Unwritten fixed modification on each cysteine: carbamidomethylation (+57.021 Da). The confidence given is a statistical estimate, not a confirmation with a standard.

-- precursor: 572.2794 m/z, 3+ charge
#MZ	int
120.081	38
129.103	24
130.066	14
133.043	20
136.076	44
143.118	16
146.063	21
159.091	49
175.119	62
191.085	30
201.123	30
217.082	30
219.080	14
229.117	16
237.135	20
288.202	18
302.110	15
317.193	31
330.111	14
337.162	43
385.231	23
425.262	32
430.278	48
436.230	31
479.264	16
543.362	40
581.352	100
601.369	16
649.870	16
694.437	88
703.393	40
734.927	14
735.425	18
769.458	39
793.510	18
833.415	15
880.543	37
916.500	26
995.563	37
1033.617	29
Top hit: MSEADWDSVIGVHLR, 99%
Mods: none | Error: +1.1 ppm | Residues the ladder does not order: M1-S2, E3-W6, G11-V12
Assignments: y1 175.119, y2 288.202, y3 425.262, y5 581.352, y6 694.437, y7 793.510, y8 880.543, y9 995.563, b2 219.080, b3-H2O 330.111, a2 191.085, internal SE 217.082, internal VH 237.135, Imm-W 159.091

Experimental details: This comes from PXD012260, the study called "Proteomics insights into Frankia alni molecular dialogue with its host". Species of origin: Frankia alni ACN14a. Recorded for this sample: strain: ACN14a. The enzyme used for digestion was trypsin. Measured on Q Exactive.